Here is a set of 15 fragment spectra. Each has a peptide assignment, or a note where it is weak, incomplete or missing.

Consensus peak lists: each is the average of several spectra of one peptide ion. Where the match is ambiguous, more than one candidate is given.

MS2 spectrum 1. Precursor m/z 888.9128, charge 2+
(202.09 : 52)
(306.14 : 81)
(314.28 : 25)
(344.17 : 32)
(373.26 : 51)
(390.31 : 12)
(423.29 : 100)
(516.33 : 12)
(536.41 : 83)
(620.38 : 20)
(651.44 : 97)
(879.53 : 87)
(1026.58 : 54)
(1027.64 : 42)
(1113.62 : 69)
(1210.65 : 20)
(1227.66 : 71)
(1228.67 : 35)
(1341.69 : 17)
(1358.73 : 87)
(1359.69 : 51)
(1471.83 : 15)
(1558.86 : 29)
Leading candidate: AM(+15.99)SIMNSFIN(+0.98)DIFEK (99%)
Ion assignments:
(202.09 : 52) = none
(306.14 : 81) = b3
(314.28 : 25) = none
(344.17 : 32) = none
(373.26 : 51) = none
(390.31 : 12) = none
(423.29 : 100) = y3
(516.33 : 12) = none
(536.41 : 83) = y4
(620.38 : 20) = none
(651.44 : 97) = y5
(879.53 : 87) = y7
(1026.58 : 54) = y8
(1027.64 : 42) = y8+i
(1113.62 : 69) = y9
(1210.65 : 20) = y10-NH3
(1227.66 : 71) = y10
(1228.67 : 35) = y10+i
(1341.69 : 17) = y11-NH3
(1358.73 : 87) = y11
(1359.69 : 51) = y11+i
(1471.83 : 15) = y12
(1558.86 : 29) = y13

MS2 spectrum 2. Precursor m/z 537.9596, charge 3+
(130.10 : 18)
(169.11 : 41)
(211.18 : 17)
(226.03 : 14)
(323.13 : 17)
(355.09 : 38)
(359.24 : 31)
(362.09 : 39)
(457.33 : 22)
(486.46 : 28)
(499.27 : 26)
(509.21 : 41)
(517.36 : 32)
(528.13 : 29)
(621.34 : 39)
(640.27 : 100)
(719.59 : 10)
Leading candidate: EIHFLPFNPVDKR (90%)
Ion assignments:
(130.10 : 18) = none
(169.11 : 41) = none
(211.18 : 17) = none
(226.03 : 14) = none
(323.13 : 17) = none
(355.09 : 38) = none
(359.24 : 31) = none
(362.09 : 39) = b3-H2O
(457.33 : 22) = y11³⁺
(486.46 : 28) = none
(499.27 : 26) = y4-H2O or a4
(509.21 : 41) = b4-H2O
(517.36 : 32) = y4
(528.13 : 29) = none
(621.34 : 39) = none
(640.27 : 100) = b5
(719.59 : 10) = b12²⁺

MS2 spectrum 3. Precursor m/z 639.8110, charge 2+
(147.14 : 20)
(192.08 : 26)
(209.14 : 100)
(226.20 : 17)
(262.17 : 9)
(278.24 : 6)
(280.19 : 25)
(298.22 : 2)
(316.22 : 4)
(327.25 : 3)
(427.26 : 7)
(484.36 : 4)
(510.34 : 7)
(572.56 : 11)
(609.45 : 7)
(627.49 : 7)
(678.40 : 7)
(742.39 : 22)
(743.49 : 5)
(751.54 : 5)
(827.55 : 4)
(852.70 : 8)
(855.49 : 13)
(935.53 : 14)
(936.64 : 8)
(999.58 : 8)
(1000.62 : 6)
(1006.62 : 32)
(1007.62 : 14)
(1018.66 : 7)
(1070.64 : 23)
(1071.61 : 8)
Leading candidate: AHAM(+15.99)TVDLYNK (99%)
Ion assignments:
(147.14 : 20) = y1
(192.08 : 26) = none
(209.14 : 100) = b2
(226.20 : 17) = none
(262.17 : 9) = b3-H2O
(278.24 : 6) = none
(280.19 : 25) = b3
(298.22 : 2) = none
(316.22 : 4) = none
(327.25 : 3) = none
(427.26 : 7) = b4
(484.36 : 4) = none
(510.34 : 7) = b5-H2O
(572.56 : 11) = none
(609.45 : 7) = b6-H2O
(627.49 : 7) = b6
(678.40 : 7) = none
(742.39 : 22) = b7
(743.49 : 5) = b7+i
(751.54 : 5) = y6
(827.55 : 4) = a8
(852.70 : 8) = y7
(855.49 : 13) = b8
(935.53 : 14) = none
(936.64 : 8) = none
(999.58 : 8) = y8
(1000.62 : 6) = none
(1006.62 : 32) = none
(1007.62 : 14) = none
(1018.66 : 7) = b9
(1070.64 : 23) = y9
(1071.61 : 8) = y9+i

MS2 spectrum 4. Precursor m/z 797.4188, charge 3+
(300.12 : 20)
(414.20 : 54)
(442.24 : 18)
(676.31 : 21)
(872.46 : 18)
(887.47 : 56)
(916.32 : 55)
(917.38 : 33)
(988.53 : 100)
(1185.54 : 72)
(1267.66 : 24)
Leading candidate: C(+57.02)ALQNAASVAGM(+15.99)VLTTQAIVVEK (60%)
Ion assignments:
(300.12 : 20) = none
(414.20 : 54) = none
(442.24 : 18) = none
(676.31 : 21) = none
(872.46 : 18) = none
(887.47 : 56) = y8
(916.32 : 55) = none
(917.38 : 33) = none
(988.53 : 100) = y9
(1185.54 : 72) = none
(1267.66 : 24) = none

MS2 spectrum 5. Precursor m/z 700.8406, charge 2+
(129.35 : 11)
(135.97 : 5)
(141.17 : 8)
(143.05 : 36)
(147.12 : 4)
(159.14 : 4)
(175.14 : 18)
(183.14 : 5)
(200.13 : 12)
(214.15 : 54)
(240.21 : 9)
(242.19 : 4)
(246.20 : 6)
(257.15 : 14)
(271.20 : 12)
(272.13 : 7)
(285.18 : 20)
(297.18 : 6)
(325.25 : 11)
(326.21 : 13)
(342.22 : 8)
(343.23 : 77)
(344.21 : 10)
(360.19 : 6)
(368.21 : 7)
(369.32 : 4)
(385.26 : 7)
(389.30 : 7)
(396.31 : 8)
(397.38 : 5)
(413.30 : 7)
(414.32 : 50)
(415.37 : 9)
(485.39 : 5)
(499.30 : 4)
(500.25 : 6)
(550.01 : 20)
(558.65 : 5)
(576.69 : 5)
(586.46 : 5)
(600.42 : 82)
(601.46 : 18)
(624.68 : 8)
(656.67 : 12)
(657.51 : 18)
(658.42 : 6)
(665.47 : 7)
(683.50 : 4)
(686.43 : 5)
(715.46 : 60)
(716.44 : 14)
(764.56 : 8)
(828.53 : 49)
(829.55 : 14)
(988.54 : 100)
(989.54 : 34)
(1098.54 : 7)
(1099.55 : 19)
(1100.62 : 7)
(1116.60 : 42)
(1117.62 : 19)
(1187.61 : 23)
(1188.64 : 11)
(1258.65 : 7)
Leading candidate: AAAAQC(+57.02)LDWAPAR (99%)
Ion assignments:
(129.35 : 11) = none
(135.97 : 5) = none
(141.17 : 8) = none
(143.05 : 36) = b2
(147.12 : 4) = none
(159.14 : 4) = W immonium
(175.14 : 18) = y1
(183.14 : 5) = none
(200.13 : 12) = none
(214.15 : 54) = b3
(240.21 : 9) = none
(242.19 : 4) = none
(246.20 : 6) = y2
(257.15 : 14) = a4
(271.20 : 12) = none
(272.13 : 7) = none
(285.18 : 20) = b4
(297.18 : 6) = none
(325.25 : 11) = y3-H2O
(326.21 : 13) = y3-NH3
(342.22 : 8) = none
(343.23 : 77) = y3
(344.21 : 10) = none
(360.19 : 6) = none
(368.21 : 7) = none
(369.32 : 4) = none
(385.26 : 7) = a5
(389.30 : 7) = none
(396.31 : 8) = none
(397.38 : 5) = none
(413.30 : 7) = b5
(414.32 : 50) = y4
(415.37 : 9) = y4+i
(485.39 : 5) = none
(499.30 : 4) = none
(500.25 : 6) = none
(550.01 : 20) = y9-H2O²⁺
(558.65 : 5) = none
(576.69 : 5) = none
(586.46 : 5) = none
(600.42 : 82) = y5
(601.46 : 18) = y5+i
(624.68 : 8) = none
(656.67 : 12) = none
(657.51 : 18) = none
(658.42 : 6) = none
(665.47 : 7) = y12²⁺
(683.50 : 4) = none
(686.43 : 5) = b7
(715.46 : 60) = y6
(716.44 : 14) = y6+i
(764.56 : 8) = none
(828.53 : 49) = y7
(829.55 : 14) = y7+i
(988.54 : 100) = y8
(989.54 : 34) = y8+i
(1098.54 : 7) = y9-H2O
(1099.55 : 19) = y9-NH3
(1100.62 : 7) = y9-NH3+i
(1116.60 : 42) = y9
(1117.62 : 19) = y9+i
(1187.61 : 23) = y10
(1188.64 : 11) = y10+i
(1258.65 : 7) = y11

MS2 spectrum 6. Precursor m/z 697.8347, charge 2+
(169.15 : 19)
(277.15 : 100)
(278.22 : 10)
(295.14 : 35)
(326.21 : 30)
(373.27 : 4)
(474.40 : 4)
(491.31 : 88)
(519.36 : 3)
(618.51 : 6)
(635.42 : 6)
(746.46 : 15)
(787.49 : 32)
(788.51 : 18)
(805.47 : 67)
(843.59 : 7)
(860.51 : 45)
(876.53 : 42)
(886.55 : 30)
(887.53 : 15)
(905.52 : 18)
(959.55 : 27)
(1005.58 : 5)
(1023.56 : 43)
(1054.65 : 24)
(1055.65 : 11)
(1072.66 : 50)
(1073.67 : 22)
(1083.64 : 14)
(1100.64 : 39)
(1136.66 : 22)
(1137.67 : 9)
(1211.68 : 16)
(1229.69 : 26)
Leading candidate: EELYNRVPVEM(+15.99) (99%)
Ion assignments:
(169.15 : 19) = none
(277.15 : 100) = y2-H2O
(278.22 : 10) = none
(295.14 : 35) = y2
(326.21 : 30) = none
(373.27 : 4) = none
(474.40 : 4) = y4-NH3
(491.31 : 88) = y4
(519.36 : 3) = none
(618.51 : 6) = none
(635.42 : 6) = none
(746.46 : 15) = y6
(787.49 : 32) = b6-H2O
(788.51 : 18) = b6-H2O+i
(805.47 : 67) = b6
(843.59 : 7) = y7-NH3
(860.51 : 45) = y7
(876.53 : 42) = none
(886.55 : 30) = b7-H2O
(887.53 : 15) = none
(905.52 : 18) = none
(959.55 : 27) = none
(1005.58 : 5) = y8-H2O
(1023.56 : 43) = y8
(1054.65 : 24) = none
(1055.65 : 11) = none
(1072.66 : 50) = none
(1073.67 : 22) = none
(1083.64 : 14) = b9-NH3
(1100.64 : 39) = b9
(1136.66 : 22) = y9
(1137.67 : 9) = y9+i
(1211.68 : 16) = b10-H2O
(1229.69 : 26) = b10

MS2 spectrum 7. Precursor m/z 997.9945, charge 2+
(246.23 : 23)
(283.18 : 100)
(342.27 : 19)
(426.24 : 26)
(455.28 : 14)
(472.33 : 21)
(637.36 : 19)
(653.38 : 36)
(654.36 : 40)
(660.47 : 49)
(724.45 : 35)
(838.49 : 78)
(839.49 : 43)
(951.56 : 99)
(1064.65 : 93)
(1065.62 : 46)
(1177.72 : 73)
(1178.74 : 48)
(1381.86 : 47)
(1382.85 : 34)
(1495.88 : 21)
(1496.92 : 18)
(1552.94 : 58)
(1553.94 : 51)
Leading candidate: EGNAAGNGFLLLDSEFNVK (90%)
Ion assignments:
(246.23 : 23) = y2
(283.18 : 100) = b3-H2O
(342.27 : 19) = y3-H2O
(426.24 : 26) = b5-NH3
(455.28 : 14) = none
(472.33 : 21) = a6
(637.36 : 19) = none
(653.38 : 36) = b8-H2O
(654.36 : 40) = b8-NH3
(660.47 : 49) = none
(724.45 : 35) = none
(838.49 : 78) = y7
(839.49 : 43) = y7+i
(951.56 : 99) = y8
(1064.65 : 93) = y9
(1065.62 : 46) = y9+i
(1177.72 : 73) = y10
(1178.74 : 48) = y10+i
(1381.86 : 47) = y12
(1382.85 : 34) = y12+i
(1495.88 : 21) = y13
(1496.92 : 18) = y13+i
(1552.94 : 58) = y14
(1553.94 : 51) = y14+i

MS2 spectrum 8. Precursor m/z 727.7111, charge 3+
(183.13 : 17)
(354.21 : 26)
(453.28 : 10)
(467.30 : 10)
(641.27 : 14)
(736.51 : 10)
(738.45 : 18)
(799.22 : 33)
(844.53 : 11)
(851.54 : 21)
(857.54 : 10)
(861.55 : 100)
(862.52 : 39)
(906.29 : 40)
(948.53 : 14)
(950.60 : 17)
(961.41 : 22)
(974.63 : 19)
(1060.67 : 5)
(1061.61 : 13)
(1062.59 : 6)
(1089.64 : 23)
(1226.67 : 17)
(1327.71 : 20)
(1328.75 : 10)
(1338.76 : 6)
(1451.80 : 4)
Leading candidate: EIQVDGLVTHDIPFNEINK (90%)
Ion assignments:
(183.13 : 17) = none
(354.21 : 26) = b3-NH3
(453.28 : 10) = b4-NH3
(467.30 : 10) = none
(641.27 : 14) = none
(736.51 : 10) = none
(738.45 : 18) = b7-NH3
(799.22 : 33) = y14²⁺
(844.53 : 11) = y7-NH3
(851.54 : 21) = none
(857.54 : 10) = none
(861.55 : 100) = y7
(862.52 : 39) = y7+i
(906.29 : 40) = y16²⁺
(948.53 : 14) = none
(950.60 : 17) = none
(961.41 : 22) = none
(974.63 : 19) = y8
(1060.67 : 5) = none
(1061.61 : 13) = none
(1062.59 : 6) = none
(1089.64 : 23) = y9
(1226.67 : 17) = y10
(1327.71 : 20) = y11
(1328.75 : 10) = y11+i
(1338.76 : 6) = none
(1451.80 : 4) = none

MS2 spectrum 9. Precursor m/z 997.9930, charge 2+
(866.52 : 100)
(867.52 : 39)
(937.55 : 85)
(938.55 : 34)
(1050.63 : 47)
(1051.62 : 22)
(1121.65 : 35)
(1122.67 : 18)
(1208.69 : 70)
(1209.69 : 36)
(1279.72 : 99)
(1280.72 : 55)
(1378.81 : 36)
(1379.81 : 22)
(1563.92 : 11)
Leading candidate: AISC(+57.02)GQVASAIAPC(+57.02)ISYAR (90%)
Ion assignments:
(866.52 : 100) = y7
(867.52 : 39) = y7+i
(937.55 : 85) = y8
(938.55 : 34) = y8+i
(1050.63 : 47) = y9
(1051.62 : 22) = y9+i
(1121.65 : 35) = y10
(1122.67 : 18) = y10+i
(1208.69 : 70) = y11
(1209.69 : 36) = y11+i
(1279.72 : 99) = y12
(1280.72 : 55) = y12+i
(1378.81 : 36) = y13
(1379.81 : 22) = y13+i
(1563.92 : 11) = y15

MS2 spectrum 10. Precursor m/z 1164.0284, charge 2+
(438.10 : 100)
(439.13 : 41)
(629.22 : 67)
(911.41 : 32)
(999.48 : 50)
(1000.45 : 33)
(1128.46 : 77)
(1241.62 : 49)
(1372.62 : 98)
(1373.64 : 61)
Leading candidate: AYHEQLSVAEITNSAFEPSSM(+15.99) (60%)
Ion assignments:
(438.10 : 100) = none
(439.13 : 41) = none
(629.22 : 67) = b5
(911.41 : 32) = b8-NH3
(999.48 : 50) = b9
(1000.45 : 33) = b9+i
(1128.46 : 77) = b10 or y20²⁺
(1241.62 : 49) = b11
(1372.62 : 98) = none
(1373.64 : 61) = none

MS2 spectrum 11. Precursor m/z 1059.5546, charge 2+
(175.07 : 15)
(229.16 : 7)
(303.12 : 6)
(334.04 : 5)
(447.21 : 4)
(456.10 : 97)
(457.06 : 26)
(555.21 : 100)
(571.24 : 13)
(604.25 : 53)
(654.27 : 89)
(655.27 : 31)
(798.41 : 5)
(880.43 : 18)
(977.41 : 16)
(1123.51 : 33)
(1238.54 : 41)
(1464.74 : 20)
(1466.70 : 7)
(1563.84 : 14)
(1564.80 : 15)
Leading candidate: (+42.01)-AAAAEVVLLDFWVSPFGQR (90%)
Ion assignments:
(175.07 : 15) = y1
(229.16 : 7) = none
(303.12 : 6) = y2
(334.04 : 5) = none
(447.21 : 4) = none
(456.10 : 97) = b5
(457.06 : 26) = b5+i
(555.21 : 100) = b6
(571.24 : 13) = none
(604.25 : 53) = y5
(654.27 : 89) = b7
(655.27 : 31) = b7+i
(798.41 : 5) = none
(880.43 : 18) = b9
(977.41 : 16) = b10-H2O
(1123.51 : 33) = y9
(1238.54 : 41) = y10
(1464.74 : 20) = y12
(1466.70 : 7) = none
(1563.84 : 14) = y13
(1564.80 : 15) = y13+i

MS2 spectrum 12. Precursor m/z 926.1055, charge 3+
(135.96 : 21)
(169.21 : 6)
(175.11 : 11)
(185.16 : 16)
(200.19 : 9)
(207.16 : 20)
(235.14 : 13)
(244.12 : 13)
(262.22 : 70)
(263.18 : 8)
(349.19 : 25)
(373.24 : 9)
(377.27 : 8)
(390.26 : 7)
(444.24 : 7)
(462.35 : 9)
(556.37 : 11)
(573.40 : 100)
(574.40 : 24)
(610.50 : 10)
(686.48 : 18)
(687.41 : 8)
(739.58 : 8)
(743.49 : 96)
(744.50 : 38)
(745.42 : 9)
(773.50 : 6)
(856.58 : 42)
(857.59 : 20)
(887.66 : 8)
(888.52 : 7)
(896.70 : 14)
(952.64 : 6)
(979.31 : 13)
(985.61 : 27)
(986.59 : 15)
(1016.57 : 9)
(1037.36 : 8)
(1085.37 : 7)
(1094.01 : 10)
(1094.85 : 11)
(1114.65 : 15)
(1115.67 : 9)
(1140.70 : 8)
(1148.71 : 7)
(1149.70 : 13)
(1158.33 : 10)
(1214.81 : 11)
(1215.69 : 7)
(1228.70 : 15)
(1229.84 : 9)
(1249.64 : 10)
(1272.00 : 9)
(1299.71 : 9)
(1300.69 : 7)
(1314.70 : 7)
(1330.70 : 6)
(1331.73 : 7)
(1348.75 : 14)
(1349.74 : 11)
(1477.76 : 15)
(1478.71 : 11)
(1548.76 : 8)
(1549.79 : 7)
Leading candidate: AYNLQDDGRDTVEANEELGLPVDSR (99%)
Ion assignments:
(135.96 : 21) = none
(169.21 : 6) = none
(175.11 : 11) = y1
(185.16 : 16) = none
(200.19 : 9) = none
(207.16 : 20) = a2
(235.14 : 13) = b2
(244.12 : 13) = none
(262.22 : 70) = y2
(263.18 : 8) = none
(349.19 : 25) = b3
(373.24 : 9) = none
(377.27 : 8) = y3
(390.26 : 7) = none
(444.24 : 7) = b4-H2O
(462.35 : 9) = b4
(556.37 : 11) = y5-NH3
(573.40 : 100) = y5
(574.40 : 24) = y5+i
(610.50 : 10) = none
(686.48 : 18) = y6
(687.41 : 8) = none
(739.58 : 8) = b13²⁺
(743.49 : 96) = y7
(744.50 : 38) = y7+i
(745.42 : 9) = none
(773.50 : 6) = none
(856.58 : 42) = y8
(857.59 : 20) = y8+i
(887.66 : 8) = b16-H2O²⁺
(888.52 : 7) = none
(896.70 : 14) = b16²⁺
(952.64 : 6) = none
(979.31 : 13) = y18²⁺
(985.61 : 27) = y9
(986.59 : 15) = y9+i
(1016.57 : 9) = b9-NH3
(1037.36 : 8) = none
(1085.37 : 7) = none
(1094.01 : 10) = none
(1094.85 : 11) = none
(1114.65 : 15) = y10
(1115.67 : 9) = y10+i
(1140.70 : 8) = none
(1148.71 : 7) = b10
(1149.70 : 13) = none
(1158.33 : 10) = y21²⁺
(1214.81 : 11) = y22²⁺
(1215.69 : 7) = none
(1228.70 : 15) = y11
(1229.84 : 9) = y11+i
(1249.64 : 10) = b11
(1272.00 : 9) = y23²⁺
(1299.71 : 9) = y12
(1300.69 : 7) = y12+i
(1314.70 : 7) = none
(1330.70 : 6) = b12-H2O
(1331.73 : 7) = b12-NH3
(1348.75 : 14) = b12
(1349.74 : 11) = b12+i
(1477.76 : 15) = b13
(1478.71 : 11) = b13+i
(1548.76 : 8) = b14
(1549.79 : 7) = b14+i

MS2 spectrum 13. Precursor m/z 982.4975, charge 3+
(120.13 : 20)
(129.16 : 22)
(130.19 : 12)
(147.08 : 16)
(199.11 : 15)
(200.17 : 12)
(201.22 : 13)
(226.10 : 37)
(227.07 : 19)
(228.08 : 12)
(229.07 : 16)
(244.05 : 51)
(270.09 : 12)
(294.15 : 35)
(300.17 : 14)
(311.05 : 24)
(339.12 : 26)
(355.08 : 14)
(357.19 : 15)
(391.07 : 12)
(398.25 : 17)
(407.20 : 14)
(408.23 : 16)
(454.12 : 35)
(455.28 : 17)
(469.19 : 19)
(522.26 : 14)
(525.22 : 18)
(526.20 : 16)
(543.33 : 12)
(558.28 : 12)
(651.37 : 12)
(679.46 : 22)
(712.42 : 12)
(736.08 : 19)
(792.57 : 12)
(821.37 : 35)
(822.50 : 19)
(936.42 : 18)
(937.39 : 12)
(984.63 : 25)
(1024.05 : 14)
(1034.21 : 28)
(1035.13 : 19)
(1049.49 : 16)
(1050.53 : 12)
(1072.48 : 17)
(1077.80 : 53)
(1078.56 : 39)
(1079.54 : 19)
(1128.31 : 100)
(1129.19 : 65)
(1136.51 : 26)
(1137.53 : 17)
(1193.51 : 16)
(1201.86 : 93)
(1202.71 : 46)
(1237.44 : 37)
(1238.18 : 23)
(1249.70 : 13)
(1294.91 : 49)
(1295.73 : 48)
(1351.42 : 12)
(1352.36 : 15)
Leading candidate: ENIDAFTSTPRPLPQ(+0.98)EVLDGIEDLFK (99%)
Ion assignments:
(120.13 : 20) = F immonium
(129.16 : 22) = y1-H2O
(130.19 : 12) = none
(147.08 : 16) = y1
(199.11 : 15) = none
(200.17 : 12) = none
(201.22 : 13) = none
(226.10 : 37) = b2-H2O
(227.07 : 19) = none
(228.08 : 12) = none
(229.07 : 16) = none
(244.05 : 51) = b2
(270.09 : 12) = none
(294.15 : 35) = y2
(300.17 : 14) = none
(311.05 : 24) = none
(339.12 : 26) = b3-H2O
(355.08 : 14) = none
(357.19 : 15) = b3
(391.07 : 12) = none
(398.25 : 17) = none
(407.20 : 14) = y3
(408.23 : 16) = none
(454.12 : 35) = b4-H2O
(455.28 : 17) = none
(469.19 : 19) = none
(522.26 : 14) = y4
(525.22 : 18) = b5-H2O or y9²⁺
(526.20 : 16) = none
(543.33 : 12) = b5
(558.28 : 12) = none
(651.37 : 12) = y5
(679.46 : 22) = none
(712.42 : 12) = none
(736.08 : 19) = none
(792.57 : 12) = none
(821.37 : 35) = y7
(822.50 : 19) = y7+i
(936.42 : 18) = y8
(937.39 : 12) = y8+i
(984.63 : 25) = none
(1024.05 : 14) = none
(1034.21 : 28) = none
(1035.13 : 19) = none
(1049.49 : 16) = y9
(1050.53 : 12) = y9+i
(1072.48 : 17) = none
(1077.80 : 53) = y19²⁺
(1078.56 : 39) = none
(1079.54 : 19) = none
(1128.31 : 100) = y20²⁺
(1129.19 : 65) = none
(1136.51 : 26) = none
(1137.53 : 17) = none
(1193.51 : 16) = none
(1201.86 : 93) = y21²⁺
(1202.71 : 46) = none
(1237.44 : 37) = y22²⁺
(1238.18 : 23) = none
(1249.70 : 13) = none
(1294.91 : 49) = y23²⁺
(1295.73 : 48) = none
(1351.42 : 12) = none
(1352.36 : 15) = none

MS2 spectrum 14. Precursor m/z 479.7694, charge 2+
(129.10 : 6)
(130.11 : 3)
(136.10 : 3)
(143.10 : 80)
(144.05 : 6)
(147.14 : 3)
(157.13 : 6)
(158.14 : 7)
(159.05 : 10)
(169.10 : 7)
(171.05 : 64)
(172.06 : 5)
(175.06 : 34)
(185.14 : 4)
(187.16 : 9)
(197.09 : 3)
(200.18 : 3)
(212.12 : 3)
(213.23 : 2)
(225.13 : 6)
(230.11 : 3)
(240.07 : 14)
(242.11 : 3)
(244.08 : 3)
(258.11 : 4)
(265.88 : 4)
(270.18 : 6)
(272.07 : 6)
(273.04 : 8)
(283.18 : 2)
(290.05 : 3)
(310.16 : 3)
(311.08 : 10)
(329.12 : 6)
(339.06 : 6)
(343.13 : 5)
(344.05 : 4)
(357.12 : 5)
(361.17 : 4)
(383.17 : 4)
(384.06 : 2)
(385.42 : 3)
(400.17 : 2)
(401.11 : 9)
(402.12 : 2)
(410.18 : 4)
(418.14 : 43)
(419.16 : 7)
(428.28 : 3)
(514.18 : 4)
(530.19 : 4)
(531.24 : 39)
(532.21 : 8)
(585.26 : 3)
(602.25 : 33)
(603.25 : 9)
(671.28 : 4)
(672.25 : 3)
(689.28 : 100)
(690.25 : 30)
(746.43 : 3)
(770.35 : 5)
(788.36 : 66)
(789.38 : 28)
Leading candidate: AVVSAIGADR (99%)
Ion assignments:
(129.10 : 6) = none
(130.11 : 3) = none
(136.10 : 3) = none
(143.10 : 80) = a2
(144.05 : 6) = none
(147.14 : 3) = none
(157.13 : 6) = none
(158.14 : 7) = none
(159.05 : 10) = none
(169.10 : 7) = none
(171.05 : 64) = b2
(172.06 : 5) = none
(175.06 : 34) = y1
(185.14 : 4) = none
(187.16 : 9) = none
(197.09 : 3) = none
(200.18 : 3) = none
(212.12 : 3) = none
(213.23 : 2) = none
(225.13 : 6) = none
(230.11 : 3) = none
(240.07 : 14) = none
(242.11 : 3) = a3
(244.08 : 3) = none
(258.11 : 4) = none
(265.88 : 4) = none
(270.18 : 6) = b3
(272.07 : 6) = y2-H2O
(273.04 : 8) = y2-NH3
(283.18 : 2) = none
(290.05 : 3) = y2
(310.16 : 3) = none
(311.08 : 10) = none
(329.12 : 6) = a4
(339.06 : 6) = b4-H2O
(343.13 : 5) = y3-H2O
(344.05 : 4) = none
(357.12 : 5) = b4
(361.17 : 4) = y3
(383.17 : 4) = none
(384.06 : 2) = none
(385.42 : 3) = none
(400.17 : 2) = none
(401.11 : 9) = y4-NH3
(402.12 : 2) = y4-NH3+i
(410.18 : 4) = b5-H2O
(418.14 : 43) = y4
(419.16 : 7) = y4+i
(428.28 : 3) = b5
(514.18 : 4) = y5-NH3
(530.19 : 4) = none
(531.24 : 39) = y5
(532.21 : 8) = y5+i
(585.26 : 3) = y6-NH3
(602.25 : 33) = y6
(603.25 : 9) = y6+i
(671.28 : 4) = y7-H2O
(672.25 : 3) = none
(689.28 : 100) = y7
(690.25 : 30) = y7+i
(746.43 : 3) = none
(770.35 : 5) = y8-H2O
(788.36 : 66) = y8
(789.38 : 28) = y8+i

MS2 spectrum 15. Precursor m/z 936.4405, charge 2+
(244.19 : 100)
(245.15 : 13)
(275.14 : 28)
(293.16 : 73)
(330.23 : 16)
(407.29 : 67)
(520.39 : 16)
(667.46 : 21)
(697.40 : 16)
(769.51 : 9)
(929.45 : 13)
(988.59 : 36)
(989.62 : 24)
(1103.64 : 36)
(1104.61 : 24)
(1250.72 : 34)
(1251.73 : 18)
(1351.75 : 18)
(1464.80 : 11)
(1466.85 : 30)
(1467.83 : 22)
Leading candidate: EYIDTFDGYTFLYPK (99%)
Ion assignments:
(244.19 : 100) = y2
(245.15 : 13) = none
(275.14 : 28) = b2-H2O
(293.16 : 73) = b2
(330.23 : 16) = none
(407.29 : 67) = y3
(520.39 : 16) = y4
(667.46 : 21) = y5
(697.40 : 16) = none
(769.51 : 9) = b6
(929.45 : 13) = none
(988.59 : 36) = y8
(989.62 : 24) = y8+i
(1103.64 : 36) = y9
(1104.61 : 24) = none
(1250.72 : 34) = y10
(1251.73 : 18) = y10+i
(1351.75 : 18) = y11
(1464.80 : 11) = none
(1466.85 : 30) = y12
(1467.83 : 22) = y12+i

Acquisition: This sample is of Zea mays origin. Peptide fragmentation: HCD. Low-resolution MS/MS; allow 0.5 m/z on fragment masses.